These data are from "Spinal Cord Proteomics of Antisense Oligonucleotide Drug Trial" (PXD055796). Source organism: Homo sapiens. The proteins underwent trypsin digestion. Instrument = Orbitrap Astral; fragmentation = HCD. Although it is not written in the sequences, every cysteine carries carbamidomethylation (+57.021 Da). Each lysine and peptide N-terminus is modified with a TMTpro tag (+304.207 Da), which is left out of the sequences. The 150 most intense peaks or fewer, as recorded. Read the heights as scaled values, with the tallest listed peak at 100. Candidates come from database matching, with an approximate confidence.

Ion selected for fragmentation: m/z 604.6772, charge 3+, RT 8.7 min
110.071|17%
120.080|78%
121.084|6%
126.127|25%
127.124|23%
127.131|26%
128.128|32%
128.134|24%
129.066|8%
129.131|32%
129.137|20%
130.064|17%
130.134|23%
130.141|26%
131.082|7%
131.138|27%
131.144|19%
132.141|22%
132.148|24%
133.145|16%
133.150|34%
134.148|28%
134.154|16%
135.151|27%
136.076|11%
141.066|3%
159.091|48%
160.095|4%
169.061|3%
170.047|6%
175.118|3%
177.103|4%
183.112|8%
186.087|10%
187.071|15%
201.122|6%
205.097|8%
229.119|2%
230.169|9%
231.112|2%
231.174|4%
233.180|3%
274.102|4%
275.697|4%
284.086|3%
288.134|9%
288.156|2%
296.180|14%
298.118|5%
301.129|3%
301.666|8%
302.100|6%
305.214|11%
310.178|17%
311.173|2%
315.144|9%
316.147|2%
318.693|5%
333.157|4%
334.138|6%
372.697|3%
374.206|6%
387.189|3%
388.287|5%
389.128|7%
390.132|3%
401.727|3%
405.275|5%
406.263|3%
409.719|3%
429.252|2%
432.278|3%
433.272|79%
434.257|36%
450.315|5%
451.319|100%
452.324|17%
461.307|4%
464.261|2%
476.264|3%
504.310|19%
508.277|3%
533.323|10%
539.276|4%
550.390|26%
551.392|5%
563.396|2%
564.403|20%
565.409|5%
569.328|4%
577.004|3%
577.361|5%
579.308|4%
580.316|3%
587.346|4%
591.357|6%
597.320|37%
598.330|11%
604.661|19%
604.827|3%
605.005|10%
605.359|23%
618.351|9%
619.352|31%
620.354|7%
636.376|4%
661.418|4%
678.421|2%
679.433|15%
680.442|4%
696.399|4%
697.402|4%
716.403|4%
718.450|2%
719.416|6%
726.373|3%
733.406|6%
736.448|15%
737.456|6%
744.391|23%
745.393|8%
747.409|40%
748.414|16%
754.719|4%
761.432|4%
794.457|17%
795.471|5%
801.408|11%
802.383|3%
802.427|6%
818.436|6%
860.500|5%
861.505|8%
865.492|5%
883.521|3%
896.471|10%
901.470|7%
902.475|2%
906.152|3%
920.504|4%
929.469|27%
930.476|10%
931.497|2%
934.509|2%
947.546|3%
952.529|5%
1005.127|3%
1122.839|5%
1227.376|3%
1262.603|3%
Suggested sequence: QWQLSADDLK
How sure: 99%
Other contenders: none
PTMs: only the fixed ones | Monoisotopic mass: 1811.0074 Da | Precursor error: +1.3 ppm | Share of listed intensity explained: 53% | Bonds covered: 9 of 9 | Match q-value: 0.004 | Source protein: 2',3'-cyclic-nucleotide 3'-phosphodiesterase (CNP, P09543) | Residues: 166-175 | Taxon: Homo sapiens | Measured neutral mass: 1811.010 Da | Order not fixed by the main ion series: none
Peak annotations: 451.319: y1 | 564.403: y2 | 679.433: y3 | 794.457: y4 | 865.492: y5 | 952.529: y6 | 433.272: b1 | 619.352: b2 | 747.409: b3 | 860.500: b4 | 661.418: y3-18 | 934.509: y6-18 | 405.275: a1 | 591.357: a2 | 719.416: a3 | 274.102: internal SAD | 302.100: internal ADD | 387.189: internal LSAD | 389.128: internal SADD | 159.091: immonium W | 305.214: intact tag | 126.127: tag reporter | 127.124: tag reporter | 127.131: tag reporter | 128.128: tag reporter | 128.134: tag reporter | 129.131: tag reporter | 129.137: tag reporter | 130.134: tag reporter | 130.141: tag reporter | 131.138: tag reporter | 131.144: tag reporter | 132.141: tag reporter | 132.148: tag reporter | 133.145: tag reporter | 133.150: tag reporter | 134.148: tag reporter | 134.154: tag reporter | 135.151: tag reporter | 160.095: immonium W+i | 390.132: internal SADD+i | 452.324: y1+i | 565.409: y2+i | 620.354: b2+i | 680.442: y3+i | 748.414: b3+i